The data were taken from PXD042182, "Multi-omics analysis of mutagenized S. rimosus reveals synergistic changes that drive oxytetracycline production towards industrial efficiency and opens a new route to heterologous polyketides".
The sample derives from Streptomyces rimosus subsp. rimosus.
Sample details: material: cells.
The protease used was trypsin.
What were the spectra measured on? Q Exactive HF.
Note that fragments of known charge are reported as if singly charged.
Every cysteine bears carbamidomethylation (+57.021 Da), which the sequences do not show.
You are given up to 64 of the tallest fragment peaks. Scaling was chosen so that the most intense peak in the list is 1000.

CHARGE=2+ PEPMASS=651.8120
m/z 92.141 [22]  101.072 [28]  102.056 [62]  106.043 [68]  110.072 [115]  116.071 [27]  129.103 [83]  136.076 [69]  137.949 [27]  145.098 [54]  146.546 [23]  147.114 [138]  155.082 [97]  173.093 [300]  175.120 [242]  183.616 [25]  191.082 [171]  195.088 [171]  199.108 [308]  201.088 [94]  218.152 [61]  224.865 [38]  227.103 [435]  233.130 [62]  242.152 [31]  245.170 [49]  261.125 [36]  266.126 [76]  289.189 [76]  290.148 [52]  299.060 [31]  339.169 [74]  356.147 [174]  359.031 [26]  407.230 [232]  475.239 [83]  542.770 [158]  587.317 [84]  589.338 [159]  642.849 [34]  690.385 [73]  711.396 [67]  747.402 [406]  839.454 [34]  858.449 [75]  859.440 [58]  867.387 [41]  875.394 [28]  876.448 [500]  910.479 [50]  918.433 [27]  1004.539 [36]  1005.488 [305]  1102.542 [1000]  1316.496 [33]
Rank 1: AEPEEGTGATAAAK, very strong, 99%
Mods: none
Formula: C53H87N15O23
Monoisotopic mass: 1301.6099 Da
Bonds covered: 9 of 13
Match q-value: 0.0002
Stretches of unproven order: A1-E2, G8-A11
Matched peaks:
m/z 92.141 [22] [none]  101.072 [28] [none]  102.056 [62] [imm(E)]  106.043 [68] [none]  110.072 [115] [none]  116.071 [27] [none]  129.103 [83] [y1-H2O]  136.076 [69] [none]  137.949 [27] [none]  145.098 [54] [none]  146.546 [23] [none]  147.114 [138] [y1]  155.082 [97] [none]  173.093 [300] [a2]  175.120 [242] [none]  183.616 [25] [none]  191.082 [171] [none]  195.088 [171] [none]  199.108 [308] [EP-CO internal]  201.088 [94] [b2]  218.152 [61] [y2]  224.865 [38] [none]  227.103 [435] [EP internal]  233.130 [62] [none]  242.152 [31] [none]  245.170 [49] [none]  261.125 [36] [none]  266.126 [76] [none]  289.189 [76] [y3]  290.148 [52] [none]  299.060 [31] [none]  339.169 [74] [none]  356.147 [174] [EPE internal]  359.031 [26] [none]  407.230 [232] [none]  475.239 [83] [none]  542.770 [158] [y12-H2O^2]  587.317 [84] [none]  589.338 [159] [y7]  642.849 [34] [none]  690.385 [73] [y8]  711.396 [67] [none]  747.402 [406] [y9]  839.454 [34] [none]  858.449 [75] [y10-H2O]  859.440 [58] [none]  867.387 [41] [none]  875.394 [28] [none]  876.448 [500] [y10]  910.479 [50] [none]  918.433 [27] [none]  1004.539 [36] [none]  1005.488 [305] [y11]  1102.542 [1000] [y12]  1316.496 [33] [none]